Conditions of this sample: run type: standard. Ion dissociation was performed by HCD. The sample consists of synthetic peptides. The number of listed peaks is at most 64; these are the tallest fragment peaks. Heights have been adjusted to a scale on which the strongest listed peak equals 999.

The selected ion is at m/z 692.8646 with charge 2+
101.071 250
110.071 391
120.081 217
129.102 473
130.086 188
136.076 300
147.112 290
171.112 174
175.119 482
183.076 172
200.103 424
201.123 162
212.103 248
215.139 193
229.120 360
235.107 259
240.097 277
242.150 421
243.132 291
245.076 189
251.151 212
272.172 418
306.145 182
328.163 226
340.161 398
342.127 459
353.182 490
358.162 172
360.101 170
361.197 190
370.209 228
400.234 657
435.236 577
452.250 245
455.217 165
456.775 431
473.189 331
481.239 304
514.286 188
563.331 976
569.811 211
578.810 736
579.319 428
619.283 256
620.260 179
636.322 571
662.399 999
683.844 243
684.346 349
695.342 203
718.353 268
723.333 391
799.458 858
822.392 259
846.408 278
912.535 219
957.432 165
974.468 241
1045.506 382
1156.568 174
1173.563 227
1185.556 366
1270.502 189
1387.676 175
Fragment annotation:
  175.12 y1 +R
  272.17 y2 +P
  435.24 y3 +Y
  563.33 y4 +K
  662.40 y5 +V
  799.46 y6 +H
  400.23 y6(2+)
  912.54 y7 +L
  456.78 y7(2+)
  514.29 y8(2+) +D
  578.81 y9(2+) +E
  636.32 y10(2+) +D
  229.12 b2 +LD
  358.16 b3 +E
  473.19 b4 +D
  723.33 b6 +LH
  201.12 a2
  695.34 a6
  684.35 precursor-NH3(2+)
  245.08 internal DE
  251.15 internal LH
  360.10 internal DED
  110.07 Imm-H
  136.08 Imm-Y
First choice: LDEDLHVKYPR
Conf.: high
Modified residues: none
Molecular formula: C62H97N17O19
Share of listed intensity explained: 49%
Bond coverage: 10 of 10